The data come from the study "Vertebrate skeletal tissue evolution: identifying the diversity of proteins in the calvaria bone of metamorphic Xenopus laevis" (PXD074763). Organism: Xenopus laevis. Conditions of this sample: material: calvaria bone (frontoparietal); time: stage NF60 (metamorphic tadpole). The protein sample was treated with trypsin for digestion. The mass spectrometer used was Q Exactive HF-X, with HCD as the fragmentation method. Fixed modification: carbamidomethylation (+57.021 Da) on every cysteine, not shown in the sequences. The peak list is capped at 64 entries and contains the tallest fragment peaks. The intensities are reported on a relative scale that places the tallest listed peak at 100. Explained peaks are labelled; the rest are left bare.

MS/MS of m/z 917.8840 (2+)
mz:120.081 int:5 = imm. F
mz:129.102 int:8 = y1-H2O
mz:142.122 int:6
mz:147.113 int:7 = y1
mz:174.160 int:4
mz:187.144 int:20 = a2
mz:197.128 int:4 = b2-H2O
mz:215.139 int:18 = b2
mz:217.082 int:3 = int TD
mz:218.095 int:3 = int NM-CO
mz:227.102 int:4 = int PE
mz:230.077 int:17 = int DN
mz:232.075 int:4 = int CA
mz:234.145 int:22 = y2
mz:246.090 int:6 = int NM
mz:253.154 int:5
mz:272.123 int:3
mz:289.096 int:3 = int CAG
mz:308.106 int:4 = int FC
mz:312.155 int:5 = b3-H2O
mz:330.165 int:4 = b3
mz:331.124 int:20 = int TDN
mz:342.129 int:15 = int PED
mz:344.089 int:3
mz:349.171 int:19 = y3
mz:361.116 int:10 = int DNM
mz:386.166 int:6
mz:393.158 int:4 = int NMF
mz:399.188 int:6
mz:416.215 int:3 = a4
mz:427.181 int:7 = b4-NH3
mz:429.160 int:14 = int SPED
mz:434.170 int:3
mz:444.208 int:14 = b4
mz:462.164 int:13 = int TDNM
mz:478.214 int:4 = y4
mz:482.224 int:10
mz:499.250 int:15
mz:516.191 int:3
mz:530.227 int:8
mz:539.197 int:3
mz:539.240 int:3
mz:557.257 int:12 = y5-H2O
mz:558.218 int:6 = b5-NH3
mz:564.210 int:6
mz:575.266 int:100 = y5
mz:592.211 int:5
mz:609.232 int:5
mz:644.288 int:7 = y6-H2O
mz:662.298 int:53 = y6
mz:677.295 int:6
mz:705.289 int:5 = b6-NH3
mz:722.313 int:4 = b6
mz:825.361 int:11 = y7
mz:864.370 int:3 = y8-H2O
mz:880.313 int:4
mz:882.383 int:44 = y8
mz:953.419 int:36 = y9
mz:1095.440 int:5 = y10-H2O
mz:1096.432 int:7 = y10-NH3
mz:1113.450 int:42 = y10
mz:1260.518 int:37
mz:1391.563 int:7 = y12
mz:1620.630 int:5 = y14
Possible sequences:
  ITDNMFCAGYSPEDSK (prob. 99%)
Molecular formula: C77H115N19O29S2 | Theoretical neutral mass: 1833.7550 Da | Explained intensity: 81% | Bond coverage: 13 of 15 | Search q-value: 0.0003 | Observed mass: 1833.753 Da